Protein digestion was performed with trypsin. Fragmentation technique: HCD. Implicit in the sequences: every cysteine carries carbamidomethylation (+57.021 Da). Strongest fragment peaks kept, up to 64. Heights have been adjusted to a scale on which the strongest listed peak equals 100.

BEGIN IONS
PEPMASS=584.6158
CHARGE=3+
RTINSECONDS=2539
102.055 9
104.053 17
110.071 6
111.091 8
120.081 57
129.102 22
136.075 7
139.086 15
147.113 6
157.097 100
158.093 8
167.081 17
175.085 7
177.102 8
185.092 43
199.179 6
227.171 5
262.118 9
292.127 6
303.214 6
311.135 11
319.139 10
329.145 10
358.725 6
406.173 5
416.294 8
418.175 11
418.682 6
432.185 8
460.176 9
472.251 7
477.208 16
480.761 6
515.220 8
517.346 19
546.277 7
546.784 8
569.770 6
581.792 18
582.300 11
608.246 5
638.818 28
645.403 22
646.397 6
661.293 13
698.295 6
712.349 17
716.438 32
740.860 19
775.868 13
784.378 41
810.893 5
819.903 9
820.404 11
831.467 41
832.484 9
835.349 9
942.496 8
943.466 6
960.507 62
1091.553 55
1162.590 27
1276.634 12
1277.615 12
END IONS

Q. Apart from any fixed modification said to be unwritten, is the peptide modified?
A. Yes, this peptide has acetylation on the N-terminus.

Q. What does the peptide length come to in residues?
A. 16 residues long.

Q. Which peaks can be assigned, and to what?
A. a2 at 157.097; y8 at 960.507; imm. F at 120.081; y9 at 1091.553; b2 at 185.092; y7 at 831.467; y14 2+ at 784.378; y6 at 716.438; y11 2+ at 638.818; y10 at 1162.590; y5 at 645.403; y1-H2O at 129.102; y13 2+ at 740.860; y4 at 517.346; y10 2+ at 581.792; b2-H2O at 167.081; y12 2+ at 712.349; imm. M at 104.053; y14-NH3 2+ at 775.868; b7 at 661.293; y11 at 1276.634; b4-H2O at 311.135; y15 2+ isotope at 820.404; internal GFN at 319.139; b4 at 329.145; imm. E at 102.055; internal FN at 262.118; y15 2+ at 819.903; y9 2+ isotope at 546.784; y8-H2O at 942.496; y3 at 416.294; y9 2+ at 546.277; y8-NH3 2+ at 472.251; y6 2+ at 358.725; y8-NH3 at 943.466; y1 at 147.113; internal SGF at 292.127; y8 2+ at 480.761; y2 at 303.214; y15-H2O 2+ at 810.893; internal SGFN at 406.173

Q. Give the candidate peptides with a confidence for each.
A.
- [Acetyl]-AASGFNAMEDAQTLRK (0.99)

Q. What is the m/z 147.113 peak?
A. The annotation at m/z 147.113 is y1, which stands for the last residue (K), charge 1+.

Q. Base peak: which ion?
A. m/z 157.097, ion a2, the first 2 residues (AA), charge 1+, minus CO.

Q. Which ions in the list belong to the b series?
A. b2, b4 and b7.